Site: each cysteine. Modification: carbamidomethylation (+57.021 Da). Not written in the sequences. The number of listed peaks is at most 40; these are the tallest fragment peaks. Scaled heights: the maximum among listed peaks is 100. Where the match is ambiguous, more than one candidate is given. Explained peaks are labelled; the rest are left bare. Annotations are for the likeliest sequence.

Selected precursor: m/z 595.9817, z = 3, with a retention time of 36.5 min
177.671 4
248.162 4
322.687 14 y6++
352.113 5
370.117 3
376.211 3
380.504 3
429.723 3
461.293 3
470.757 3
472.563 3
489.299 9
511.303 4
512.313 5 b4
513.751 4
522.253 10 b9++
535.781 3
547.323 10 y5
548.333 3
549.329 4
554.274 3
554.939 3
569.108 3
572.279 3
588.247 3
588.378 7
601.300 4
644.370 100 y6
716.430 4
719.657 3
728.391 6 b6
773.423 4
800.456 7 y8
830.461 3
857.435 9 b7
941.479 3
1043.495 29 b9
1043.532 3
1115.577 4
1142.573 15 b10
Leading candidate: IRLESEEEGVPSTAIR
Confidence: 90%
Competing matches: none
Error: -2.0 ppm
Explained intensity: 66%
Cleavages seen: 7 of 15
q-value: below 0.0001
Organism: Homo sapiens
Order not fixed by the main ion series: I1-E4, S5-E6, S12-R16

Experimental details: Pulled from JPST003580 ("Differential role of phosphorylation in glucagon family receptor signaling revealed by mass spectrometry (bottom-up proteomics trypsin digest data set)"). Organism of origin: Homo sapiens. FreeStyle 293-F lysates; anti-FLAG (or streptavidin) enrichment on AssayMap Bravo; reduction, alkylation, trypsin/Lys-C digest; nanoElute C18 80 min gradient on timsTOF Pro, DDA-PASEF and DIA-PASEF; Mascot search and Skyline quantification. Experimental condition: strain: FreeStyle 293-F; material: cells; treatment: vehicle (DMSO); time: 10 min. The sample was digested using trypsin.